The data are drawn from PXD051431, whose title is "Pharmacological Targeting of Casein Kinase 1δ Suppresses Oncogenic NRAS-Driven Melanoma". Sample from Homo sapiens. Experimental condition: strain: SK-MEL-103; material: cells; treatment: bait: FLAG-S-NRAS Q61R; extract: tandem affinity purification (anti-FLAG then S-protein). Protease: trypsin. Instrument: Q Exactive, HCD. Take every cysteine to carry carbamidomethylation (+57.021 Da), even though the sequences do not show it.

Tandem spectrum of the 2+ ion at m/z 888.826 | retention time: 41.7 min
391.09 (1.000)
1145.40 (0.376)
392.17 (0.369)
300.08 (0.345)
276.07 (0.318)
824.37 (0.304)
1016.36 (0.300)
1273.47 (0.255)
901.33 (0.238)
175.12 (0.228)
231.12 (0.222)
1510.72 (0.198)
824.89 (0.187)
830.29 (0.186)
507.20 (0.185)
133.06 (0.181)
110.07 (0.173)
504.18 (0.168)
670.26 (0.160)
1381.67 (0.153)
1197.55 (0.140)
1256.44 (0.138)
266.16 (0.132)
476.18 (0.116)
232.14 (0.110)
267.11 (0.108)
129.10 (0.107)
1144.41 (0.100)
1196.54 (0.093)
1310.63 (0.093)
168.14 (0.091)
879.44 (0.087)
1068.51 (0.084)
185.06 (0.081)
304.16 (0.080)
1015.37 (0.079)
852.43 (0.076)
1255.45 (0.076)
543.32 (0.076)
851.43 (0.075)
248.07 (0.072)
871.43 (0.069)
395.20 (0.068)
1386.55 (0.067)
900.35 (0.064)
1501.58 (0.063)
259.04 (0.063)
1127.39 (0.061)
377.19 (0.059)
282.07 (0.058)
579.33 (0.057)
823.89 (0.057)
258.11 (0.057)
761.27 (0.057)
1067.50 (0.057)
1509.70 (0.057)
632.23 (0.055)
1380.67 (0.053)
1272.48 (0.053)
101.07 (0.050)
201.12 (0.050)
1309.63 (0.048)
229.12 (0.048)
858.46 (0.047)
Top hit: DCDLQEDACYN[Deamidated]CGR, almost certain
Mods: deamidation on N11
Chemical formula: C67H101N21O30S3
Intensity explained: 54%
Bonds covered: 12 of 13
Organism: Homo sapiens
Neutral mass: 1775.637 Da
Peak identities:
m/z 101.07: imm(Q)
m/z 175.12: y_1
m/z 201.12: int DL-CO
m/z 229.12: int DL
m/z 232.14: y_2
m/z 248.07: a_2
m/z 258.11: int QE
m/z 276.07: b_2
m/z 391.09: b_3
m/z 392.17: y_3
m/z 476.18: a_4
m/z 504.18: b_4
m/z 507.20: y_4
m/z 632.23: b_5
m/z 670.26: y_5
m/z 761.27: b_6
m/z 830.29: y_6
m/z 901.33: y_7
m/z 1016.36: y_8
m/z 1127.39: y_9-H2O
m/z 1145.40: y_9
m/z 1255.45: y_10-H2O
m/z 1256.44: y_10-NH3
m/z 1273.47: y_10
m/z 1386.55: y_11
m/z 1501.58: y_12